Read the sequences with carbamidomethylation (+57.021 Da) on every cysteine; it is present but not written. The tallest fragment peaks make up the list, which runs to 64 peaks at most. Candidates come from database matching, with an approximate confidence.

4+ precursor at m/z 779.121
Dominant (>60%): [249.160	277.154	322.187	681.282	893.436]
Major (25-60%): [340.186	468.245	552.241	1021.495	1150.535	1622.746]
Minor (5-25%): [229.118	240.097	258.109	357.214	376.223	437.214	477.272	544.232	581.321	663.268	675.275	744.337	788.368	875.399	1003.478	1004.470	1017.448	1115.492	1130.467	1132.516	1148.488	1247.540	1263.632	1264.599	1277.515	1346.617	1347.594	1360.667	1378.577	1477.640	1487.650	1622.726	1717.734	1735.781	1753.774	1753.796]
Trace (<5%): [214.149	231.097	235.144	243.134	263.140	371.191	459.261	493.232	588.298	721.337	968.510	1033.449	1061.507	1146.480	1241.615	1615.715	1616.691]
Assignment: IYVTEN[Deamidated]GTSLKGENDMPLEQIVEDDFR (95%)
Mods: deamidation on N6
Explained intensity: 77%
Bonds covered: 13 of 26
Protein's organism: Sordaria macrospora
Observed mass: 3112.455 Da
Order taken from the database: I1-Y2, E5-N6, G7-D15, P17-L18, I21-V22, F26-R27
Annotation:
y2	322.19
y5	681.28
y7	893.44
b2	277.15
a2	249.16
y8	1021.50
int PLE	340.19
int PLEQ	468.25
y4	552.24
y9	1150.54
b15	1622.75
y8-NH3	1004.47
y3	437.21
y11	1360.67
b3	376.22
b16	1753.80
int EQ-H2O	240.10
y9-H2O	1132.52
y8-H2O	1003.48
y5-H2O	663.27
int EQ	258.11
b4	477.27
b16-H2O	1735.78
int VE	229.12
int YVTE	493.23
b10-H2O	1061.51
b6	721.34
b5-H2O	588.30
int TE	231.10
int YV-CO	235.14
int YV	263.14
b4-H2O	459.26
int LEQ	371.19
int LE	243.13

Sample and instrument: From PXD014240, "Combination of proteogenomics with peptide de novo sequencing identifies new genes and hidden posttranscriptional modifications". Taxonomy: Sordaria macrospora. Sample conditions: strain: R19027 (wild type); genotype: wild type; genome: PRJNA391581; material: mycelium; time: 7 days; medium: BMM liquid medium; method: trypsin digestion, pH 8. The peptides result from digestion with trypsin.